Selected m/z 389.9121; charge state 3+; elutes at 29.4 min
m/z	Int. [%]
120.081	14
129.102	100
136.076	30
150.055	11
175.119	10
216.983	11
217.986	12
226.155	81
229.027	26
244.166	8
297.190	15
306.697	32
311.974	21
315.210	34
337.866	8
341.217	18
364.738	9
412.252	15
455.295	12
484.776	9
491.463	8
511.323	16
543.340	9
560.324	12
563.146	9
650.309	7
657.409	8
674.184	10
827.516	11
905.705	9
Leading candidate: KKFGPVVAPKP
Match probability: 0.99
Modifications: none | Molecular formula: C57H94N14O12 | Mass error: -2.6 ppm | Matched intensity: 50% | Backbone bonds with an ion: 5 of 10 | Protein's organism: Homo sapiens | Order not shown by the fragments: F3-V6, K10-P11
Peak annotations: {"Imm-F": 120.08, "b2++": 129.10, "y2-H2O": 226.16, "y2": 244.17, "y6-NH3++": 297.19, "y3": 341.22, "y4": 412.25, "y5": 511.32, "b6": 657.41, "b8": 827.52}

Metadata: The sample was prepared from Homo sapiens. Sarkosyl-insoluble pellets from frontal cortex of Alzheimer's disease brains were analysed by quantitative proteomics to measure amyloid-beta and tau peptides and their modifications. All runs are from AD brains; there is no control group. Sample conditions: material: frontal cortex; clinical group: Alzheimer's disease. Protein cleavage by Lys-N. For these measurements the instrument was Orbitrap Eclipse and fragmentation was done by HCD.